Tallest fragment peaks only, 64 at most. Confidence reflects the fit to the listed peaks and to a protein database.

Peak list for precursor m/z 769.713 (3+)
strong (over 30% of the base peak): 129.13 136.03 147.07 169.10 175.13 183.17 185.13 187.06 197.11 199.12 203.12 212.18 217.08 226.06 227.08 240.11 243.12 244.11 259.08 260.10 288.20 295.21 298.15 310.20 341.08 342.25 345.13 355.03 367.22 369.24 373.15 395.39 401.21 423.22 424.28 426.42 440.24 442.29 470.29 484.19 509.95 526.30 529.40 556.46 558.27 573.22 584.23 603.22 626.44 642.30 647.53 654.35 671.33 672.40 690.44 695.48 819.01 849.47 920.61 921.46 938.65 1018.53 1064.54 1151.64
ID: MAGILDVNPFSGSPQS(+79.97)PQLIR
Reliability: strong
Also possible: none in contention
PTMs: phosphorylation on S16; Molecular formula: C98H160N27O33PS; Monoisotopic mass: 2306.1130 Da; Bond coverage: 10 of 20; From protein: Nucleoporin NDC1 (Ndc1, Q8VCB1); Protein positions: 458-478; Taxon: Mus musculus; Order not shown by the fragments: M1-A2, L5-S13, Q15-S16
Peak assignments: 175.13 = y1 +R, 288.20 = y2 +I, 401.21 = y3 +L, 529.40 = y4 +Q, 626.44 = y5 +P, 921.46 = y7 +QS(+79.97), 1018.53 = y8 +P, 203.12 = b2 +MA, 260.10 = b3 +G, 373.15 = b4 +I

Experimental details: The sample under study is from Mus musculus. Measured on Orbitrap Fusion Lumos. Expect fragment mass errors of up to 0.5 m/z.